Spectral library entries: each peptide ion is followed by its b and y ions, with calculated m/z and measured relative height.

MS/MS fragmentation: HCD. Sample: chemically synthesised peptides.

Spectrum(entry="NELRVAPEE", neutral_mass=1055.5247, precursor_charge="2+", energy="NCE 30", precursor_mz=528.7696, data={148.060: (36, "y1"), 244.093: (13, "b2"), 277.103: (4, "y2"), 306.677: (3, "b5(2+)"), 342.195: (9, "b6(2+)"), 374.156: (65, "y3"), 390.722: (10, "b7(2+)"), 471.748: (16, "y8(2+)"), 513.278: (10, "b4"), 612.346: (12, "b5"), 683.383: (100, "b6"), 700.362: (9, "y6"), 813.446: (33, "y7"), 909.479: (31, "b8"), 942.489: (7, "y8")})

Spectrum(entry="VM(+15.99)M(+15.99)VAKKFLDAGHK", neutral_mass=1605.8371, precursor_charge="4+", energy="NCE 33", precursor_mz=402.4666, data={142.589: (4, "y2(2+)"), 147.113: (81, "y1"), 171.100: (3, "y3(2+)"), 206.619: (35, "y4(2+)"), 247.111: (37, "b2"), 264.132: (6, "y5(2+)"), 284.172: (36, "y2"), 320.674: (7, "y6(2+)"), 341.193: (48, "y3"), 394.146: (32, "b3"), 410.725: (3, "b7(2+)"), 412.230: (96, "y4"), 454.252: (9, "y12(3+)"), 458.256: (21, "y8(2+)"), 493.215: (8, "b4"), 503.264: (22, "y13(3+)"), 522.303: (20, "y9(2+)"), 527.257: (100, "y5"), 540.801: (4, "b9(2+)"), 557.822: (35, "y10(2+)"), 607.356: (42, "y11(2+)"), 640.341: (54, "y6"), 787.410: (47, "y7"), 915.505: (20, "y8")})

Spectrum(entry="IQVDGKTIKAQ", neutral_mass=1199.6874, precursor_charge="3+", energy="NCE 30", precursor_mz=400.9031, data={147.076: (100, "y1"), 218.114: (29, "y2"), 242.150: (28, "b2"), 344.721: (5, "y6(2+)"), 346.208: (38, "y3"), 373.232: (28, "y7(2+)"), 430.745: (29, "y8(2+)"), 459.293: (23, "y4"), 480.280: (39, "y9(2+)"), 544.309: (22, "y10(2+)"), 560.340: (43, "y5"), 688.435: (8, "y6"), 745.457: (14, "y7"), 860.484: (26, "y8")})

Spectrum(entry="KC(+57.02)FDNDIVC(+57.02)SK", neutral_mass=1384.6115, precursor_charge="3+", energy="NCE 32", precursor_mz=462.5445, data={147.113: (20, "y1"), 234.145: (29, "y2"), 247.126: (2, "y4(2+)"), 276.118: (2, "b4(2+)"), 289.133: (11, "b2"), 303.668: (2, "y5(2+)"), 390.653: (3, "b6(2+)"), 394.175: (55, "y3"), 436.201: (10, "b3"), 493.244: (100, "y4"), 551.228: (16, "b4"), 606.328: (14, "y5"), 665.271: (7, "b5"), 721.355: (3, "y6"), 780.298: (46, "b6")})

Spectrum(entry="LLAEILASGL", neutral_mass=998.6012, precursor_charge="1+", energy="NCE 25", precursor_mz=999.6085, data={298.213: (15, "b3"), 427.255: (57, "b4"), 460.277: (12, "y5"), 540.339: (98, "b5"), 653.423: (87, "b6"), 724.460: (100, "b7"), 811.492: (67, "b8"), 868.514: (81, "b9")})

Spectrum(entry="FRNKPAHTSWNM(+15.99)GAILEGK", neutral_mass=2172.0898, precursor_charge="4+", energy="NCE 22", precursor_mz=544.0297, data={147.113: (2, "y1"), 204.134: (12, "y2"), 223.634: (1, "y4(2+)"), 280.176: (8, "y5(2+)"), 315.695: (2, "y6(2+)"), 333.177: (10, "y3"), 344.205: (3, "y7(2+)"), 409.212: (2, "b10(3+)"), 417.723: (14, "y8(2+)"), 418.220: (5, "b3"), 426.235: (1, "b7(2+)"), 446.261: (52, "y4"), 474.745: (5, "y9(2+)"), 476.759: (2, "b8(2+)"), 487.238: (3, "y13(3+)"), 496.238: (73, "b12(3+)"), 515.246: (73, "b13(3+)"), 520.275: (6, "b9(2+)"), 538.925: (36, "b14(3+)"), 546.315: (1, "b4"), 559.345: (100, "y5"), 567.784: (1, "y10(2+)"), 576.619: (2, "b15(3+)"), 613.315: (12, "b10(2+)"), 614.314: (3, "b16(3+)"), 630.382: (19, "y6"), 657.328: (3, "b17(3+)"), 661.824: (4, "y12(2+)"), 670.336: (71, "b11(2+)"), 676.335: (6, "b18(3+)"), 687.404: (68, "y7"), 730.354: (3, "y13(2+)"), 743.854: (6, "b12(2+)"), 772.365: (26, "b13(2+)"), 807.883: (22, "b14(2+)"), 834.439: (7, "y8"), 864.425: (5, "b15(2+)"), 920.967: (1, "b16(2+)")})

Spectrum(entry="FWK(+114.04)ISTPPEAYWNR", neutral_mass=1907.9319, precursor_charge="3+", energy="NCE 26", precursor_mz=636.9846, data={175.119: (1, "y1"), 319.656: (1, "y4(2+)"), 334.155: (7, "b2"), 439.232: (1, "b6(2+)"), 468.222: (6, "y7(2+)"), 475.241: (7, "y3"), 487.758: (2, "b7(2+)"), 516.749: (100, "y8(2+)"), 567.272: (3, "y9(2+)"), 576.293: (5, "b3"), 638.305: (9, "y4"), 689.377: (5, "b4"), 709.342: (10, "y5"), 776.409: (2, "b5"), 788.399: (11, "y12(2+)"), 838.384: (7, "y6"), 877.457: (17, "b6"), 881.439: (2, "y13(2+)"), 935.437: (35, "y7"), 1032.490: (10, "y8"), 1133.537: (1, "y9"), 1220.569: (2, "y10")})

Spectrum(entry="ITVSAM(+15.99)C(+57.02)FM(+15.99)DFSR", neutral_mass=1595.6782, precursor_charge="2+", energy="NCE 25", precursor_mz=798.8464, data={175.119: (9, "y1"), 215.139: (36, "b2"), 262.151: (17, "y2"), 314.207: (4, "b3"), 401.239: (13, "b4"), 409.219: (13, "y3"), 472.277: (5, "b5"), 524.246: (19, "y4"), 563.212: (22, "y8(2+)"), 598.730: (21, "y9(2+)"), 619.312: (4, "b6"), 642.246: (50, "y10(2+)"), 671.282: (18, "y5"), 691.781: (90, "y11(2+)"), 742.304: (24, "y12(2+)"), 779.343: (1, "b7"), 818.350: (23, "y6"), 978.381: (50, "y7"), 1073.446: (1, "b9"), 1125.416: (56, "y8"), 1188.473: (2, "b10"), 1196.453: (42, "y9"), 1283.485: (100, "y10"), 1335.542: (1, "b11"), 1382.554: (25, "y11"), 1483.601: (4, "y12")})

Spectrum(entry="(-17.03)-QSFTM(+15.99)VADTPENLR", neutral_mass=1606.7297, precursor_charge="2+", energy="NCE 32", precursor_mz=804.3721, data={175.119: (17, "y1"), 288.203: (6, "y2"), 346.140: (6, "b3"), 402.246: (13, "y3"), 447.187: (31, "b4"), 594.223: (28, "b5"), 628.341: (57, "y5"), 693.291: (6, "b6"), 729.389: (58, "y6"), 844.416: (45, "y7"), 915.453: (100, "y8"), 1014.521: (48, "y9"), 1161.557: (7, "y10")})

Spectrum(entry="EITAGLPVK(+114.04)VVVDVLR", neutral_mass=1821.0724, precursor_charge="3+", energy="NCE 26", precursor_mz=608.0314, data={175.119: (3, "y1"), 243.134: (14, "b2"), 288.203: (3, "y2"), 301.187: (3, "y5(2+)"), 344.182: (3, "b3"), 350.721: (4, "y6(2+)"), 387.271: (7, "y3"), 415.219: (2, "b4"), 472.240: (4, "b5"), 502.298: (27, "y4"), 512.295: (3, "b9(2+)"), 521.324: (14, "y8(2+)"), 561.830: (3, "b10(2+)"), 570.859: (1, "y9(2+)"), 585.324: (10, "b6"), 601.367: (78, "y5"), 611.364: (1, "b11(2+)"), 619.385: (100, "y10(2+)"), 675.927: (9, "y11(2+)"), 700.435: (37, "y6"), 704.438: (26, "y12(2+)"), 739.956: (21, "y13(2+)"), 781.445: (5, "b8"), 790.480: (67, "y14(2+)"), 799.504: (22, "y7"), 1023.583: (2, "b9"), 1041.641: (4, "y8"), 1122.652: (3, "b10"), 1237.763: (8, "y10")})